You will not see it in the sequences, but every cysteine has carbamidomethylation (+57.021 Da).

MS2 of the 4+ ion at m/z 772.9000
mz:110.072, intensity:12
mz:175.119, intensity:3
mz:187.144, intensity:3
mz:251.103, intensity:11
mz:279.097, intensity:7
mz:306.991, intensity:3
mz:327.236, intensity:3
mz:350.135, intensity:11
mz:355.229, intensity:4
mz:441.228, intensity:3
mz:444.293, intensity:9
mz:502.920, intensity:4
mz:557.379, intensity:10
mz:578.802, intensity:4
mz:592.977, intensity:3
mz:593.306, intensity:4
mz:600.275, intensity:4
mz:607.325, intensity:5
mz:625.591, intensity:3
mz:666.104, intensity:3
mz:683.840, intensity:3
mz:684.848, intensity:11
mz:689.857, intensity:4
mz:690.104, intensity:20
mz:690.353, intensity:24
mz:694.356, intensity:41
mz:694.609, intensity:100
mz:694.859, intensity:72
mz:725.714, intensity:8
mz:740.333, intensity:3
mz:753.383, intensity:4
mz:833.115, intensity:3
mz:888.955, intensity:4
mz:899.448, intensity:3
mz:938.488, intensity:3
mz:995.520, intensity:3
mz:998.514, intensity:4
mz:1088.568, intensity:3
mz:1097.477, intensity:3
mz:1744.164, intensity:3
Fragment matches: 110.072 is imm(H); 175.119 is y1+; 444.293 is y4+; 557.379 is y5+; 592.977 is y16+++; 684.848 is y12++; 694.356 is y24++++; 694.609 is y24++++ isotope; 694.859 is y24++++ 2nd isotope; 725.714 is y19+++; 753.383 is y13++; 888.955 is y16++; 938.488 is y17++
Candidates, best first:
1) EGKDYALHWLVLGTHTSDEQNHLVVAR, probable, 90%
PTMs: none; Calculated monoisotopic mass: 3087.5526 Da; Precursor error: +5.9 ppm; Intensity explained: 65%; Cleavages seen: 9 of 26; Species: Homo sapiens; Precursor neutral mass: 3087.571 Da

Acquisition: The sample derives from Homo sapiens. Fragmentation was done with HCD.